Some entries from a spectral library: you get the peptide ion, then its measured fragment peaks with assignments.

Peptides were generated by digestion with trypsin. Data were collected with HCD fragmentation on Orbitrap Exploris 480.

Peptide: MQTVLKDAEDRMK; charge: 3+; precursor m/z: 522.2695
[101.0719, 648](imm Q) [104.0534, 10000](imm M)
[120.0817, 657] [129.1029, 5272](y1-18)
[147.1139, 940](y1) [149.0750, 3889]
[157.1345, 1077] [173.1297, 2064](internal TV-28)
[175.1206, 2473] [185.1662, 844]
[201.1247, 2195](internal TV) [242.1876, 986](internal LK)
[243.0809, 1632](b2-17) [257.1636, 611]
[260.1082, 2797](b2) [284.1720, 883]
[361.1545, 633](b3) [375.1862, 885](y6^2+)
[432.7011, 889](y7^2+) [434.2562, 1151](y3)
[472.5851, 1286] [472.9110, 1462]
[478.2784, 874] [496.7466, 2556](y8^2+)
[504.2956, 1876] [505.2806, 2399]
[510.5907, 932] [510.9230, 1581]
[525.3157, 750] [549.2856, 1323](y4)
[553.2886, 3232](y9^2+) [586.3338, 618]
[589.3033, 720] [602.8254, 1330](y10^2+)
[625.3610, 664] [631.3290, 622]
[643.3553, 782] [644.3409, 1251](y11-18^2+)
[644.8318, 1254](y11-17^2+) [653.3479, 8838](y11^2+)
[678.3286, 1032](y5) [690.3710, 782]
[690.8705, 889] [699.8629, 1163]
[708.3770, 1358](y12-18^2+) [708.8675, 4501](y12-17^2+)
[711.3925, 680] [712.3863, 1455]
[713.3833, 1563] [714.3954, 1435]
[717.3766, 2469](y12^2+) [725.8831, 669]
[730.3903, 2294] [736.3020, 624]
[749.3681, 3001](y6) [827.4194, 1486]
[828.4283, 3083] [829.4338, 5223]
[830.4208, 1796] [864.3950, 6158](y7)
[992.4932, 2714](y8) [1096.5632, 661]
[1105.5625, 2072](y9) [1106.5836, 1177]
Estimated confidence: high

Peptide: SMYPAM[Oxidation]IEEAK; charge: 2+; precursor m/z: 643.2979
[102.5068, 310] [110.0719, 448]
[120.0816, 291] [126.0559, 239]
[129.1028, 6436](y1-18) [130.0872, 422](y1-17)
[136.0764, 5864](imm Y) [143.0822, 1614]
[147.1135, 942](y1) [155.1193, 251]
[191.0858, 2896](a2) [196.1463, 290]
[200.1403, 4602] [218.1512, 548](y2)
[219.0808, 2996](b2) [233.1301, 636]
[246.1829, 317] [247.1449, 532]
[261.1257, 647] [274.1572, 273]
[291.1363, 346] [316.1320, 469](internal PAM[Oxidation])
[320.1620, 1925] [337.1237, 282]
[345.1929, 1748] [346.1794, 475]
[347.1917, 272](y3) [363.2043, 4077]
[382.1449, 308](b3) [413.2404, 1263]
[417.2150, 482] [420.7275, 487](y8-64^2+)
[421.2234, 299] [429.2217, 241](internal PAM[Oxidation]I)
[452.7285, 3792](y8^2+) [461.7687, 3223]
[476.2379, 315](y4) [534.2606, 1769](y9^2+)
[543.3001, 244] [550.2484, 446]
[558.2586, 265](internal PAM[Oxidation]IE) [566.2855, 263]
[589.3203, 356](y5) [663.3343, 557]
[672.3635, 340](y6-64) [679.3625, 468]
[687.3007, 416](internal PAM[Oxidation]IEE) [728.4224, 1231]
[736.3640, 448](y6) [743.3965, 380](y7-64)
[758.3487, 332] [776.4249, 881]
[794.4333, 350] [807.3976, 1100](y7)
[825.4759, 4814] [827.4708, 368]
[840.4503, 2954](y8-64) [904.4492, 5635](y8)
[922.5291, 10000] [939.4827, 253]
[1003.5148, 656](y9-64) [1041.4700, 412]
[1067.5157, 1247](y9) [1085.5961, 2335]
Estimated confidence: high